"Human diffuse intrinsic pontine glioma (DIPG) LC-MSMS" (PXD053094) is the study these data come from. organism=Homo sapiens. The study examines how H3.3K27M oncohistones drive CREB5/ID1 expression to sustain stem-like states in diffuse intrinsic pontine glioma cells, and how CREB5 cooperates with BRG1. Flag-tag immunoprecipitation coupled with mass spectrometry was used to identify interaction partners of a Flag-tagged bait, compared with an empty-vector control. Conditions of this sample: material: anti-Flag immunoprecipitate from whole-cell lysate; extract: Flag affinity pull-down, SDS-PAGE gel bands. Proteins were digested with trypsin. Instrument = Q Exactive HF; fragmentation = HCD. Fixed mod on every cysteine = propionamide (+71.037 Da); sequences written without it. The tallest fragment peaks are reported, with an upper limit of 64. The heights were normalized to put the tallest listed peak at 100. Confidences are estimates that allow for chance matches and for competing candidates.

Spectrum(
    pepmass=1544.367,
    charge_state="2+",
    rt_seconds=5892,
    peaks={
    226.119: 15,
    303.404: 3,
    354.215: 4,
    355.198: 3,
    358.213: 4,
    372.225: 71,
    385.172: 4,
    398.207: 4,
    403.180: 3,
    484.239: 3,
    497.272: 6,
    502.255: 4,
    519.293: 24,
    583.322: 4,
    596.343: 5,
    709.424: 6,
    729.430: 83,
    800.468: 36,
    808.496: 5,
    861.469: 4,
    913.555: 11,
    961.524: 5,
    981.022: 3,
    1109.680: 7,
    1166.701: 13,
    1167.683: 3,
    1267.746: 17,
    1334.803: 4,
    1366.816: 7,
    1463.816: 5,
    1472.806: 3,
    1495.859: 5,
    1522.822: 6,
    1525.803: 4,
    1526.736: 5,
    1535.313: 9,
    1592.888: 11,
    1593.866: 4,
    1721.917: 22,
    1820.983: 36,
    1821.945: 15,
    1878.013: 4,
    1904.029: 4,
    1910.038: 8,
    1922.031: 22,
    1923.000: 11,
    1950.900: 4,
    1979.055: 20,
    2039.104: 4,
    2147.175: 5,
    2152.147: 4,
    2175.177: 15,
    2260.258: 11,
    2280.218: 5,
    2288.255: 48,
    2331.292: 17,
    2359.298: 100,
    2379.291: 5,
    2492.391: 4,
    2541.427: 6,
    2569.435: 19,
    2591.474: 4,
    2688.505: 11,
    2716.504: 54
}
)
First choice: SGGPVVVLVQLEREEEVTGPVIAPLFPQK - secure
Molecular formula: C141H231N35O42 | Calculated mass: 3086.7016 Da
Ions assigned: {"372.225": "y3 +PQK", "519.293": "y4 +F", "729.430": "y6 +PL", "800.468": "y7 +A", "913.555": "y8 +I", "1109.680": "y10 +PV", "1166.701": "y11 +G", "1267.746": "y12 +T", "1366.816": "y13 +V", "1495.859": "y14 +E", "1910.038": "y17 +REE", "2039.104": "y18 +E", "2152.147": "y19 +L", "2280.218": "y20 +Q", "2379.291": "y21 +V", "2492.391": "y22 +L", "2591.474": "y23 +V", "398.207": "b5", "497.272": "b6 +V", "596.343": "b7 +V", "709.424": "b8 +L", "808.496": "b9 +V", "1334.803": "b13", "1463.816": "b14 +E", "1592.888": "b15 +E", "1721.917": "b16 +E", "861.469": "b16^2", "1820.983": "b17 +V", "1922.031": "b18 +T", "961.524": "b18^2", "1979.055": "b19 +G", "2175.177": "b21 +PV", "2288.255": "b22 +I", "2359.298": "b23 +A", "2569.435": "b25 +PL", "2716.504": "b26 +F", "354.215": "y3-H2O", "355.198": "y3-NH3", "1904.029": "b18-H2O", "981.022": "b19-H2O^2", "2147.175": "a21", "2260.258": "a22", "2331.292": "a23", "2541.427": "a25", "2688.505": "a26", "226.119": "int PQ", "358.213": "int PLF"}